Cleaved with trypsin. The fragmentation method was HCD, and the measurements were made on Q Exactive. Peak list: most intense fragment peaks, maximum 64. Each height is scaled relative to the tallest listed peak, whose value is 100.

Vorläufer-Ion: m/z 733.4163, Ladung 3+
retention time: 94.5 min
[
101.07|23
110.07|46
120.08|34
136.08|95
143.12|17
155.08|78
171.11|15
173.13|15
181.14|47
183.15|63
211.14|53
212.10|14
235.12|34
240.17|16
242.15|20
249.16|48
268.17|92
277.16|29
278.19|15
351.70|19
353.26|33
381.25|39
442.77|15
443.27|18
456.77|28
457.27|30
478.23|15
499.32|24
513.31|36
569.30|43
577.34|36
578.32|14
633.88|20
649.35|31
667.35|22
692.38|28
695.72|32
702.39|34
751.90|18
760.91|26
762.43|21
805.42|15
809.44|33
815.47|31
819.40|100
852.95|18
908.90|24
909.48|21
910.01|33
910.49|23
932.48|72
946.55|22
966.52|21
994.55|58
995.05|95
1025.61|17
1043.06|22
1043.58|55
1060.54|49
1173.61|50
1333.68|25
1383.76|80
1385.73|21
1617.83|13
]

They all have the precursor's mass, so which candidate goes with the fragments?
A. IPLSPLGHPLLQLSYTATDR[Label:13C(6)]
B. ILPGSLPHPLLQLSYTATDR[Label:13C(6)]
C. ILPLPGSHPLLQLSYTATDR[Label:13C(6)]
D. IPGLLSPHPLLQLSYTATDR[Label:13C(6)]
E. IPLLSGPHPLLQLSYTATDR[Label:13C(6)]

D fits best. Count of matched b and y ions: 17 for A, 18 for B, 15 for C, 22 for D and 18 for E.

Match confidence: 99%
Identified fragments: 101.07 (imm Q) | 110.07 (imm H) | 136.08 (imm Y) | 143.12 (int(GL-CO)) | 155.08 (int(PG)) | 171.11 (int(GL)) | 181.14 (y1+) | 183.15 (a2+) | 211.14 (b2+) | 235.12 (int(PH)) | 240.17 (a3+) | 242.15 (int(LQ)) | 268.17 (b3+) | 353.26 (a4+) | 381.25 (b4+) | 456.77 (b9++) | 457.27 (b9++ M+1) | 513.31 (b10++) | 569.30 (y5+) | 578.32 (y10-H2O++) | 633.88 (b12++) | 692.38 (y12++) | 695.72 (y19+++) | 751.90 (y13-H2O++) | 760.91 (y13++) | 809.44 (y14++) | 815.47 (b8+) | 819.40 (y7+) | 852.95 (y15++) | 909.48 (y16++) | 932.48 (y8+) | 994.55 (y18++) | 995.05 (y18++ M+1) | 1025.61 (b10+) | 1043.06 (y19++) | 1060.54 (y9+) | 1173.61 (y10+) | 1383.76 (y12+)